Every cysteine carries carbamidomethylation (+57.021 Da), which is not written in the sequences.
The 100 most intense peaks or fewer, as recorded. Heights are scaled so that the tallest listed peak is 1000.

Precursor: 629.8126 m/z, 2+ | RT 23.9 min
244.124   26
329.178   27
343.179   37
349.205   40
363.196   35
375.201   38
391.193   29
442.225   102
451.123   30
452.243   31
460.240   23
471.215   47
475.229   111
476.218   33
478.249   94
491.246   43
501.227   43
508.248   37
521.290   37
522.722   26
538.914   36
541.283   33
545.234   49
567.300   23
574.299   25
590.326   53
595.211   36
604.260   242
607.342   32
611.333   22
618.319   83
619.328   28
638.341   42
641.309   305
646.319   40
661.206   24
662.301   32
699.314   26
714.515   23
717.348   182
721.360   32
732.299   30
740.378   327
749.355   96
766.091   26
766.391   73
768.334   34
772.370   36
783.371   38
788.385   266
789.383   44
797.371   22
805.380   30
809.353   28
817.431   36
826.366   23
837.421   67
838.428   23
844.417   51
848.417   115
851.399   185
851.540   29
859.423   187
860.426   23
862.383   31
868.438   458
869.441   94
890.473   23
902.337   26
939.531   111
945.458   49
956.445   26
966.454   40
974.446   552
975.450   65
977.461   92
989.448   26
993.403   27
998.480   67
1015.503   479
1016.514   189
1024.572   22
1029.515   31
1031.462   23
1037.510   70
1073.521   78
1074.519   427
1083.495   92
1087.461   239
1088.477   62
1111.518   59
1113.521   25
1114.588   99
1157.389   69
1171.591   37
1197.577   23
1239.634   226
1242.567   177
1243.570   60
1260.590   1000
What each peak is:
* 244.124 = b3
* 349.205 = y3
* 375.201 = int. VFQ
* 391.193 = b4
* 460.240 = y4-18
* 478.249 = y4
* 508.248 = y8^2+
* 590.326 = a6
* 618.319 = b6
* 619.328 = b6 iso1
* 641.309 = y5
* 740.378 = y6
* 851.399 = y7-17
* 868.438 = y7
* 869.441 = y7 iso1
* 998.480 = y8-17
* 1015.503 = y8
* 1016.514 = y8 iso1
* 1171.591 = y10
Call: SGVFQVYETTK
Certainty: 99%
Error: -10.7 ppm
Explained intensity: 28%
Cleavages seen: 7 of 10
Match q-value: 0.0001
Protein: AMP deaminase (PDIGIT_LOCUS4645, A0A9W4UAY7)
Species: Periconia digitata
Measured neutral mass: 1257.611 Da
Probably co-isolated: ALVDAALEDQGR, 2+, precursor 629.32. Ions: y5 604.260, y6 717.348, y7 788.385, y8 859.423, y9 974.446, y10 1073.521

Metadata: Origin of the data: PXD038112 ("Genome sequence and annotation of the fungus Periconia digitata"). The sample was taken from Periconia digitata. Sample conditions: strain: Y3 (CNCM I-4278); material: mycelium. Enzyme: trypsin. Instrument = timsTOF Pro.